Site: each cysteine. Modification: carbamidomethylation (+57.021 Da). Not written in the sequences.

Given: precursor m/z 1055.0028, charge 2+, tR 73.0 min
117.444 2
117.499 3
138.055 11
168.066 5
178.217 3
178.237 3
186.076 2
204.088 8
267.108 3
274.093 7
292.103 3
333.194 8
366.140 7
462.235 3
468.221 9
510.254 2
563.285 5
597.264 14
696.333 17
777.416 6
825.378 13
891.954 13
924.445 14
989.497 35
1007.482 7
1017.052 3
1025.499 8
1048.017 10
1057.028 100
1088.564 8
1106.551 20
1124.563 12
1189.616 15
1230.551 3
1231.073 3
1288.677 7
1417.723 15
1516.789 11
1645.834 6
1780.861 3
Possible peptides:
1) STGVAEM[Oxidation]EVTVPDTITEWK | probable, 90%
Matched intensity: 24%
Bonds covered: 9 of 18
Protein: Alpha-2-macroglobulin-P (A2m, Q6GQT1)
Protein's organism: Mus musculus
Cleavage: one end was not made by the enzyme
Residues whose order the peaks leave open: S1-M7, P12-D13, T14-I15, W18-K19
Peak annotations: 333.19 [y2]; 462.24 [y3]; 563.29 [y4]; 777.42 [y6]; 989.50 [y8]; 1088.56 [y9]; 1189.62 [y10]; 1288.68 [y11]; 1417.72 [y12]

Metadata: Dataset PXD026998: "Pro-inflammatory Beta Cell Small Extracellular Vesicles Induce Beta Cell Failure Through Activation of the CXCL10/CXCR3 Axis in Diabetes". This one is from Mus musculus. Conditions of this sample: strain: MIN6; material: small extracellular vesicles from beta cells. Proteins were digested with trypsin. Recorded with HCD fragmentation (instrument: Orbitrap Fusion Lumos).